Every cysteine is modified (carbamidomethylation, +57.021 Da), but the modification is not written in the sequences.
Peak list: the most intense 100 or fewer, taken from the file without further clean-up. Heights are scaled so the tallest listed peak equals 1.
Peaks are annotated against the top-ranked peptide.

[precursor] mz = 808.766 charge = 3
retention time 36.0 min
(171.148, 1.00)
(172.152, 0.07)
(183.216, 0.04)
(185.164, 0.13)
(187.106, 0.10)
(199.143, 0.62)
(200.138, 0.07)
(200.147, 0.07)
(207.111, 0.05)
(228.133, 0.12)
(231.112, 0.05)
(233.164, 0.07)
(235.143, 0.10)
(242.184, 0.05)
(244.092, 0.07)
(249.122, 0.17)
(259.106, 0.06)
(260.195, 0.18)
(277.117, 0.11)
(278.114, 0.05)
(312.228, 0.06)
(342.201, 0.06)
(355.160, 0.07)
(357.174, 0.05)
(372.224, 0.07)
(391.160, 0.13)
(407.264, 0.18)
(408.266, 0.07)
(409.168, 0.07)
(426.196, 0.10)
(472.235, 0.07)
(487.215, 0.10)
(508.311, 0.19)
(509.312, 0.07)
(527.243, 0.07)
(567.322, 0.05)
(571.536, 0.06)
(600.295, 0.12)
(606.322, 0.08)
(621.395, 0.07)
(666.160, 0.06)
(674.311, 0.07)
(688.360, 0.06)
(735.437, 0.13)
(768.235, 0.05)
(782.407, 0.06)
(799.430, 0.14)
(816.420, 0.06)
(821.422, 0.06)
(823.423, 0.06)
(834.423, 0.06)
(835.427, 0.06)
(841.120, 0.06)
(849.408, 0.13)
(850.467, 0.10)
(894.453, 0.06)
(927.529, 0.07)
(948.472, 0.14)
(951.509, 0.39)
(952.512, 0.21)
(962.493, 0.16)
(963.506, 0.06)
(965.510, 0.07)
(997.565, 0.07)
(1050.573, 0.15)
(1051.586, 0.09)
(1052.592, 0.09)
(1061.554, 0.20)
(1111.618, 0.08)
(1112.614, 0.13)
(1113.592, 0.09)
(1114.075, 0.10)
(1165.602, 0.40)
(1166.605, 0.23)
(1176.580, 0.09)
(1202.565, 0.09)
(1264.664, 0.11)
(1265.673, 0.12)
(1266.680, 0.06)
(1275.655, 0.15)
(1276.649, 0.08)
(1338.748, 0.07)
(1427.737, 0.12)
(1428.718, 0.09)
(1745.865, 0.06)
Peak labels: 260.20 y2 | 407.26 y3 | 508.31 y4 | 621.40 y5 | 735.44 y6 | 850.47 y7 | 951.51 y8 | 1050.57 y9 | 1165.60 y10 | 1264.66 y11 | 1427.74 y12 | 1113.59 y19²⁺ | 199.14 b2 | 312.23 b3 | 997.57 b9 | 242.18 y2-H2O | 171.15 a2 | 200.14 KA internal | 228.13 LN internal | 231.11 TF-H2O internal | 244.09 NE internal | 249.12 TF internal | 357.17 LNE internal | 372.22 KDK internal | 487.22 NEKD internal | 172.15 a2 isotope | 200.15 b2 isotope | 408.27 y3 isotope | 509.31 y4 isotope | 952.51 y8 isotope | 1166.61 y10 isotope | 1265.67 y11 isotope | 1266.68 y11 2nd isotope
Leading candidate: VVLNEKDKAYVDVTDNLTFLK
Confidence: 99%
PTMs: none
Formula: C110H178N26O35
Monoisotopic mass: 2423.2948 Da
Matched intensity: 56%
Cleavages seen: 13 of 20
Source protein: Peptidase family S9B, dipeptidylpeptidase IV domain protein (Fjoh_1419, A5FK22)
Protein's organism: Flavobacterium johnsoniae
Order not shown by the fragments: N4-A9, L20-K21

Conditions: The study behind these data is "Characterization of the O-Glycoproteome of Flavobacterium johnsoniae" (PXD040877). The sample was sourced from Flavobacterium johnsoniae UW101. The sample: strain: UW101; material: soluble fraction; extract: SDS-PAGE gel bands, trypsin digest. Digestion enzyme: trypsin. The instrument used was Orbitrap Fusion Lumos.